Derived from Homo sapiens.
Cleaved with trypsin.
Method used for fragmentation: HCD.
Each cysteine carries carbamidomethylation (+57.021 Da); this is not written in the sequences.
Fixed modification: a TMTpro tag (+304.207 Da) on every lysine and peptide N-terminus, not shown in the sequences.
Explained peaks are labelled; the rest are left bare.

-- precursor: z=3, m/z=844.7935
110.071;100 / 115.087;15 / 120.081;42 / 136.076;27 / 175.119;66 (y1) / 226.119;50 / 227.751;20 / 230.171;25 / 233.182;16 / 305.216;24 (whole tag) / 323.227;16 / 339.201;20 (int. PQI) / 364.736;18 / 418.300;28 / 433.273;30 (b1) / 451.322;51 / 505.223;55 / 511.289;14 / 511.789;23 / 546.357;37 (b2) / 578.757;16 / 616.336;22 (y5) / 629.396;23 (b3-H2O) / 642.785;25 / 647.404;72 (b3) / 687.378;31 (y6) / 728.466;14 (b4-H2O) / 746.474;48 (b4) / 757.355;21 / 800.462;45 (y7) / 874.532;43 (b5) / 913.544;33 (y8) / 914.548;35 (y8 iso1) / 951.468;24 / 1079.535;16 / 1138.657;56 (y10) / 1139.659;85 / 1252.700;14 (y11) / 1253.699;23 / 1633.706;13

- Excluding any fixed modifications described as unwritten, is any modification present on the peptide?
  Yes. On the peptide: oxidation on M6.

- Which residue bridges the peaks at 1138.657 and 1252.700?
  The peaks are 114.043 apart, matching asparagine (N) with residue mass 114.043.

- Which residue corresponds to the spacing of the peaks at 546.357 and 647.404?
  Gap of 101.047 observed, consistent with residue mass 101.048 for threonine (T).

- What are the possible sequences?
  QLTVQM[Oxidation]MQNPQILAALQER
Chance of being right: 0.90
Competing matches: QLTVQMM[Oxidation]QNPQILAALQER, probability 0.05

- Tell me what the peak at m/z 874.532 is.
  It is b5 at m/z 874.532: the first 5 residues (QLTVQ), charge 1+.

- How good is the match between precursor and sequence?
  The mass error is +2.5 ppm, as the calculated m/z is 844.7914.